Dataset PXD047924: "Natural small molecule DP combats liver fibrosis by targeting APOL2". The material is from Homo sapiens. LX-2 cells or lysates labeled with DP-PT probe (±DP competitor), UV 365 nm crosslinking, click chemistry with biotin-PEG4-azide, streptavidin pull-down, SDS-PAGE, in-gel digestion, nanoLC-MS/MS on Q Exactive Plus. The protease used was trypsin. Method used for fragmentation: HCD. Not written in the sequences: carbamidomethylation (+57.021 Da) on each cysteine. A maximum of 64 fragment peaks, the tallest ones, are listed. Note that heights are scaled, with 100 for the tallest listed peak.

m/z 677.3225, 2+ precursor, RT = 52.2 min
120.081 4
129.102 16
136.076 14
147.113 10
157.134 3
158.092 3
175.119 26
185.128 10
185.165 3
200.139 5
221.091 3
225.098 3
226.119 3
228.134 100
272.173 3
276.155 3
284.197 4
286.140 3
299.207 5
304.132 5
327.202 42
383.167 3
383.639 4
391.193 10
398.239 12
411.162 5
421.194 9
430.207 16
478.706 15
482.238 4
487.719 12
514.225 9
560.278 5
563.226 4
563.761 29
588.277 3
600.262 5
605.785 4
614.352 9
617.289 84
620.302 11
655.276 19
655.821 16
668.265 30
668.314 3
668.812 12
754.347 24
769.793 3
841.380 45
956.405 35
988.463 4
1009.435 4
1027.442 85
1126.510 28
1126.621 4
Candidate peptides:
1. (+43.01)-ALVADSHPESER	0.85
2. none of these	0.15
PTMs: carbamylation on the N-terminus
Molecular formula: C55H88N18O22
Monoisotopic mass: 1352.6321 Da
Mass error: -1.2 ppm
Backbone bonds with an ion: 9 of 11
Species: Homo sapiens
Measured neutral mass: 1352.630 Da
Identified fragments:
ion	m/z
y1-NH3	158.092
y1	175.119
a2	200.139
SH internal	225.098
b2	228.134
LVA internal	284.197
VAD internal	286.140
a3	299.207
b3	327.202
y3	391.193
b4	398.239
ADSH internal	411.162
y7++	421.194
y8++	478.706
y9++	514.225
y10++	563.761
y5-NH3	600.262
y5	617.289
y11++	620.302
parent-H2O++	668.314
parent-NH3++	668.812
y6	754.347
y7	841.380
y8	956.405
y9-H2O	1009.435
y9	1027.442
y10	1126.510